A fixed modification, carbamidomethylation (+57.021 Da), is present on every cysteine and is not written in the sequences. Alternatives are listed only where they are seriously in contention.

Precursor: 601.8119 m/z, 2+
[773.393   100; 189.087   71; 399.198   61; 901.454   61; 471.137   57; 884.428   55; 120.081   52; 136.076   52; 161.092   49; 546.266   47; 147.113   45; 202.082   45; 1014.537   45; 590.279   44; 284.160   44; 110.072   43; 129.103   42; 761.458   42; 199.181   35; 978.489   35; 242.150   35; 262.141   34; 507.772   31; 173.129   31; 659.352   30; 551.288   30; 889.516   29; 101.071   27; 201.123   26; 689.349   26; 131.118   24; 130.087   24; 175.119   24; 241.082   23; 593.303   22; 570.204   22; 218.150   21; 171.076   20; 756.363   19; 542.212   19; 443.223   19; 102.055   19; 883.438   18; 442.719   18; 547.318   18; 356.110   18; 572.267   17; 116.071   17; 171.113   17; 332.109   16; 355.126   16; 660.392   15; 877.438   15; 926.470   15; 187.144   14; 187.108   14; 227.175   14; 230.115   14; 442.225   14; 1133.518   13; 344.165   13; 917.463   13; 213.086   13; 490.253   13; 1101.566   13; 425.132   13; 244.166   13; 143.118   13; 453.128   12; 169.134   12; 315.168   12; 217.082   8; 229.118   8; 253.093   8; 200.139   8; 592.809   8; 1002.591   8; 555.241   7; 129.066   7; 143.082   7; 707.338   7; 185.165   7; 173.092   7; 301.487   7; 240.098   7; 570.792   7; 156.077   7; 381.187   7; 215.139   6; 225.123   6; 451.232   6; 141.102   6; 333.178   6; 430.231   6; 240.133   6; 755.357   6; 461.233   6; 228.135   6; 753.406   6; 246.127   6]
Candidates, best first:
- TSLQNLFHDK, probability 0.99
Modified residues: none
Mass error: +0.1 ppm
Share of listed intensity explained: 52%
Bond coverage: 9 of 9
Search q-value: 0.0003
Source protein: Ubiquitin carboxyl-terminal hydrolase 48 (USP48, Q5ZM45)
Position in protein: 717-726
Fragment matches:
mz,ion
147.113,y1
262.141,y2
399.198,y3
546.266,y4
659.352,y5
773.393,y6
901.454,y7
451.232,y7²⁺
1014.537,y8
507.772,y8²⁺
1101.566,y9
551.288,y9²⁺
189.087,b2
430.231,b4
129.103,y1-H2O
130.087,y1-NH3
381.187,y3-H2O
756.363,y6-NH3
883.438,y7-H2O
884.428,y7-NH3
442.225,y7-H2O²⁺
442.719,y7-NH3²⁺
171.076,b2-H2O
284.160,b3-H2O
161.092,a2
592.809,prec-H2O²⁺
593.303,prec-NH3²⁺
173.129,internal SL-CO
200.139,internal NL-CO
201.123,internal SL
228.135,internal NL
242.150,internal LQ
253.093,internal HD
101.071,immonium Q
110.072,immonium H
120.081,immonium F
Further peaks fit a co-eluting peptide: SNLQTITTLGR/2 at m/z 602.34, with y1 175.119, b2 202.082, b3 315.168, b4 443.223, y5 547.318, y8 889.516, y9 1002.591

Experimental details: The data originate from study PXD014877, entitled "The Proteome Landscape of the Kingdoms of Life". Sample details: organism: Gallus gallus; fraction: high-pH fraction 7. Enzyme: trypsin. Spectra were recorded on Q Exactive using HCD fragmentation.